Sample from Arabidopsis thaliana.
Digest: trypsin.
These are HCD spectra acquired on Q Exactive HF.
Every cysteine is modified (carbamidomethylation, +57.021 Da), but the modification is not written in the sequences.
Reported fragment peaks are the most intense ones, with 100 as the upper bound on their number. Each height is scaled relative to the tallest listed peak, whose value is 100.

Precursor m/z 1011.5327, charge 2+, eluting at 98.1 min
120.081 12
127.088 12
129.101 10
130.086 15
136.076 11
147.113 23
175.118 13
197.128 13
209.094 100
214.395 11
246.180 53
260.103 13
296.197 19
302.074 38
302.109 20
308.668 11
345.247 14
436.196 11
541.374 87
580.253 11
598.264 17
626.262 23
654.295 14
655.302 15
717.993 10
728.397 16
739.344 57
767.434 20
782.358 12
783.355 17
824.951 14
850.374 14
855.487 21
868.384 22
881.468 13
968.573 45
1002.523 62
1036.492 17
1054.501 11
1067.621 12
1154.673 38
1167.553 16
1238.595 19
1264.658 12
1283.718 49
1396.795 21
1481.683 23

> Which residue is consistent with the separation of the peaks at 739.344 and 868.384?
Between the peaks lies a gap of 129.040, matching glutamate (E), for which the residue mass is 129.043.

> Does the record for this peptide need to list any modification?
None.

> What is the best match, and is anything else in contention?
EMLDHLESVLANEPVVVK (99%)

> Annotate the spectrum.
129.101 -> y1-H2O, 130.086 -> y1-NH3, 147.113 -> y1, 197.128 -> int PV, 246.180 -> y2, 296.197 -> int PVV, 345.247 -> y3, 541.374 -> y5, 598.264 -> a5, 626.262 -> b5, 739.344 -> b6, 767.434 -> y14++, 824.951 -> y15++, 850.374 -> b7-H2O, 855.487 -> y8, 868.384 -> b7, 968.573 -> y9, 1002.523 -> precursor-H2O++, 1036.492 -> b9-H2O, 1054.501 -> b9, 1154.673 -> y11, 1167.553 -> b10, 1238.595 -> b11, 1283.718 -> y12, 1396.795 -> y13, 1481.683 -> b13